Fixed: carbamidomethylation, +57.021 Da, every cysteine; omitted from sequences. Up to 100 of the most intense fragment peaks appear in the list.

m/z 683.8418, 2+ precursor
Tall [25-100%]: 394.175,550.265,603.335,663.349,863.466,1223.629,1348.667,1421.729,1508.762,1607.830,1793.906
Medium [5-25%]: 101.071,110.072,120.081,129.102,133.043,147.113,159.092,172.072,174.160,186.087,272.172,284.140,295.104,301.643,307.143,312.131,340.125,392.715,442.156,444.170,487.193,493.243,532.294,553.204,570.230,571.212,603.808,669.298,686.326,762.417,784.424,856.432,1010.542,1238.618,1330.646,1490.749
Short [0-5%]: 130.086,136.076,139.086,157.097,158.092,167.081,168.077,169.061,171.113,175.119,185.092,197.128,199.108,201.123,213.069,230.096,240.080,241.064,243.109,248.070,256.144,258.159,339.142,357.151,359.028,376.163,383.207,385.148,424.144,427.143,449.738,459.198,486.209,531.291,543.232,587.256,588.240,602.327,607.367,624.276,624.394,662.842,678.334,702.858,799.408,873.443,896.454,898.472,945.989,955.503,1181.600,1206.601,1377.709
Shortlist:
1) QGGNFTVLGVSCK, 99%
Modified residues: only the fixed ones | Chemical formula: C58H95N17O19S | Cleavages seen: 12 of 12
Annotation: y6 at 663.35 | y3 at 394.18 | y5 at 550.27 | y8 at 863.47 | y7 at 762.42 | y1-H2O at 129.10 | b4-NH3 at 340.13 | y2 at 307.14 | b5-NH3 at 487.19 | Imm-C(cam) at 133.04 | b9-H2O at 856.43 | y9 at 1010.54 | y1 at 147.11 | a1 at 101.07 | y12 at 1238.62 | b2 at 186.09 | Imm-F at 120.08 | b7-H2O at 686.33 | y4 at 493.24 | b4-H2O at 339.14 | b6-NH3 at 588.24 | y11 at 1181.60 | b2-H2O at 168.08 | b2-NH3 at 169.06 | b8-H2O at 799.41 | b6-H2O at 587.26 | y3-H2O at 376.16 | b3 at 243.11 | a2 at 158.09 | b5-H2O at 486.21 | b10-H2O at 955.50 | y1-NH3 at 130.09 | b4 at 357.15

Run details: Sampled organism(s): Xenopus laevis. Sample conditions: material: calvaria bone (frontoparietal); time: stage NF60 (metamorphic tadpole). The digest was prepared with trypsin. Acquired on Q Exactive HF-X. Charge deconvolution was applied to those fragments whose charge was readable.